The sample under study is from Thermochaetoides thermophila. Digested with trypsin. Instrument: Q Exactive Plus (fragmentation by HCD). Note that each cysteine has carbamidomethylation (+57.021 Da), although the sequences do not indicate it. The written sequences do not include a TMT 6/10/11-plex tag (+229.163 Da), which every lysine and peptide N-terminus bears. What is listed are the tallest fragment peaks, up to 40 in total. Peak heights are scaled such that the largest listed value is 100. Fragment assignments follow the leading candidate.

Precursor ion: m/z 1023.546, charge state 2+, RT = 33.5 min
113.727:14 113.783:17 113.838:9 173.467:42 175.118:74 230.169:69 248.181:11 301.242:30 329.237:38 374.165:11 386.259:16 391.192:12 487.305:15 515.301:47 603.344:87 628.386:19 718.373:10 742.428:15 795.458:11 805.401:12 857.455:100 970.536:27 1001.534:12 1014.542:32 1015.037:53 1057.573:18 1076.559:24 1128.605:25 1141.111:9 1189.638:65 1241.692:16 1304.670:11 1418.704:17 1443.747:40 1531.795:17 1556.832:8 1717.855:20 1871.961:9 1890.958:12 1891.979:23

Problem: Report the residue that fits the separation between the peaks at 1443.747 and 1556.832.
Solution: The match is leucine or isoleucine (L/I): gap 113.085, residue mass 113.084.

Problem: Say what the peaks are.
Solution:
| m/z | ion |
|---|---|
| 175.118 | y(1) +R |
| 391.192 | y(3) +TD |
| 603.344 | y(5) +LV |
| 718.373 | y(6) +D |
| 805.401 | y(7) +S |
| 1076.559 | y(10) +SAL |
| 1189.638 | y(11) +I |
| 1304.670 | y(12) +D |
| 1418.704 | y(13) +N |
| 1531.795 | y(14) +L |
| 1717.855 | y(16) +GE |
| 329.237 | b(1) +V |
| 386.259 | b(2) +G |
| 515.301 | b(3) +E |
| 628.386 | b(4) +L |
| 742.428 | b(5) +N |
| 857.455 | b(6) +D |
| 970.536 | b(7) +I |
| 1057.573 | b(8) +S |
| 1128.605 | b(9) +A |
| 1241.692 | b(10) +L |
| 1443.747 | b(12) +SD |
| 1556.832 | b(13) +L |
| 1871.961 | b(16) +VTD |
| 374.165 | y(3)-NH3 |
| 301.242 | a(1) |
| 487.305 | a(3) |
| 1014.542 | p-H2O²⁺ |
| 1015.037 | p-NH3²⁺ |
| 230.169 | whole tag |

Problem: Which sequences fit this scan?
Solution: VGELNDISALSDLVTDR (99%)

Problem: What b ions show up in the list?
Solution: b1, b2, b3, b4, b5, b6, b7, b8, b9, b10, b12, b13 and b16.

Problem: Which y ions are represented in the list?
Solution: y1, y3, y5, y6, y7, y10, y11, y12, y13, y14 and y16.